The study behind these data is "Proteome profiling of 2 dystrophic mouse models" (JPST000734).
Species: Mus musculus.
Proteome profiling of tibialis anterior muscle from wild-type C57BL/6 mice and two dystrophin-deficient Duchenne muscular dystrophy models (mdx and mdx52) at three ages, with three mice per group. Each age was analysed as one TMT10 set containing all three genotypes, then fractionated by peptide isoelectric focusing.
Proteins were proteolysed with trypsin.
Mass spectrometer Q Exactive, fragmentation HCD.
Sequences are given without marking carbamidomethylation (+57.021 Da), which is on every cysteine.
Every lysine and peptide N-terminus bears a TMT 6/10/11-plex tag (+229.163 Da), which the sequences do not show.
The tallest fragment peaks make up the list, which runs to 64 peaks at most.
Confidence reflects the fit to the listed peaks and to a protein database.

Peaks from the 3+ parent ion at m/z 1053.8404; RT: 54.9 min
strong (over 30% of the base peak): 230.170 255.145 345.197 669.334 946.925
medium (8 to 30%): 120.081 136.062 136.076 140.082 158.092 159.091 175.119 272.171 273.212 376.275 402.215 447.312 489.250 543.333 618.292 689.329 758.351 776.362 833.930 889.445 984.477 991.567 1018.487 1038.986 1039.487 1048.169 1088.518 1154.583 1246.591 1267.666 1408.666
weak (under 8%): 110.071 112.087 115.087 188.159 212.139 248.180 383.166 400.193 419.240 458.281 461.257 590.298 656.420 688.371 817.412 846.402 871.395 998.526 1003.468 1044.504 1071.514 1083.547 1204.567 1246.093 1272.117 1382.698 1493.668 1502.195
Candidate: DGSEASLEWSSDRQDIAVISDSYFPR
Conf.: confident
PTMs: only the fixed ones | Precursor error: -0.1 ppm | Explained intensity: 78% | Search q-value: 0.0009 | Species: Mus musculus | Neutral mass: 3158.499 Da | Residues whose order the peaks leave open: S10-D12, R13-Q14, S20-D21, S22-Y23
What each peak is:
y5: 669.33
b1: 345.20
intact tag: 230.17
y2-NH3: 255.15
b15^2: 946.93
b8: 1018.49
b4: 618.29
y14^2: 833.93
imm. Y: 136.08
y2: 272.17
y11: 1267.67
b6: 776.36
b21^2 M+1: 1246.59
y1: 175.12
b17^2 M+1: 1039.49
b2: 402.22
imm. W: 159.09
b7: 889.45
imm. F: 120.08
b18^2: 1088.52
y10: 1154.58
y1-NH3: 158.09
b5: 689.33
b3: 489.25
y8: 984.48
precursor-NH3^3: 1048.17
b17^2: 1038.99
b6-H2O: 758.35
int DRQ: 400.19
b12: 1493.67
b21^2: 1246.09
imm. R-NH3: 112.09
a4: 590.30
a3: 461.26
y7: 871.40
y18^2: 1071.51
b9: 1204.57
y3: 419.24
y9: 1083.55
b16^2: 1003.47
y12: 1382.70